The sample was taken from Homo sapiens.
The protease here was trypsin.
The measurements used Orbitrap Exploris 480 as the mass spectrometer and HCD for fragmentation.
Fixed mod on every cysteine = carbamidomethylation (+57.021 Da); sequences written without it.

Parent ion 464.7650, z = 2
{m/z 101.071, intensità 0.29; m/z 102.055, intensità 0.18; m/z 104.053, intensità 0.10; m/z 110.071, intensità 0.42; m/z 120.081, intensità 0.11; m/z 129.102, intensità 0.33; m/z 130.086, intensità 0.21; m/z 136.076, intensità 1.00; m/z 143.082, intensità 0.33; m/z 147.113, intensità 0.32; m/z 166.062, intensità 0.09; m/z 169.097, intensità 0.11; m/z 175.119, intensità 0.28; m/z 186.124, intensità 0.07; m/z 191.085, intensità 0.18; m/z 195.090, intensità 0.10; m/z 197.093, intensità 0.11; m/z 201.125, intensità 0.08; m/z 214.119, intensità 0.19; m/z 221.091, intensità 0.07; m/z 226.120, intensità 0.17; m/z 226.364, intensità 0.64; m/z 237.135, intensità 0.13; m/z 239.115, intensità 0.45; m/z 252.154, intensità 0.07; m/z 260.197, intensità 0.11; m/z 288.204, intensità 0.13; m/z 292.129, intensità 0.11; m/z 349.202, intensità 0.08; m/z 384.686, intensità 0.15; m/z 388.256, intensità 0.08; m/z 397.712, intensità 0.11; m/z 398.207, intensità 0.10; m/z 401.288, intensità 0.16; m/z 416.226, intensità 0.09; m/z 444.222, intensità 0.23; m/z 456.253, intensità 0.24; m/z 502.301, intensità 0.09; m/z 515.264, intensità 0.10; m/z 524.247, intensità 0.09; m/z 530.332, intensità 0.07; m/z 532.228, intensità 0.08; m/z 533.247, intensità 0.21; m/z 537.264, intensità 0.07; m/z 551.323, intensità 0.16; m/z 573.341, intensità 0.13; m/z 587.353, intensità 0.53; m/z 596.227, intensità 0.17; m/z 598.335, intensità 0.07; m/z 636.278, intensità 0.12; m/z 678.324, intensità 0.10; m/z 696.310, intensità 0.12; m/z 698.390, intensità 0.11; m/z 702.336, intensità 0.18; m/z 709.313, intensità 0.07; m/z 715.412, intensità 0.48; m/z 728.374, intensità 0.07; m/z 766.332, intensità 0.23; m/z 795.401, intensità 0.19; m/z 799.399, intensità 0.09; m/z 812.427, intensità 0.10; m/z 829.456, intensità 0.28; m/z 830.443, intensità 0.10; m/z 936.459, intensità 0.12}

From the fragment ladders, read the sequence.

Converting the precursor at m/z 464.7650 (2+) to neutral mass gives 927.515 Da.

y ions, from the C-terminus, starting at water plus a proton (19.018):
y1 175.119: +156.101 = R
y2 288.204: +113.085 = L/I
y3 401.288: +113.084 = L/I
y4 530.332: +129.044 = E
y5 587.353: +57.021 = G
y6 715.412: +128.059 = Q
y7 829.456: +114.044 = N
Delta (MH+ - last y): 99.07 = V

Match: VNQGEILR, calculated mass 927.514 Da. Caveat: nothing in these steps tells L from I.

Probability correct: 99%
Annotated peaks: 101.071: imm(Q) | 102.055: imm(E) | 175.119: y1 | 186.124: a2 | 197.093: b2-NH3 | 214.119: b2 | 288.204: y2 | 349.202: y6-H2O++ | 401.288: y3 | 456.253: precursor-NH3++ | 530.332: y4 | 587.353: y5 | 698.390: y6-NH3 | 715.412: y6 | 812.427: y7-NH3 | 829.456: y7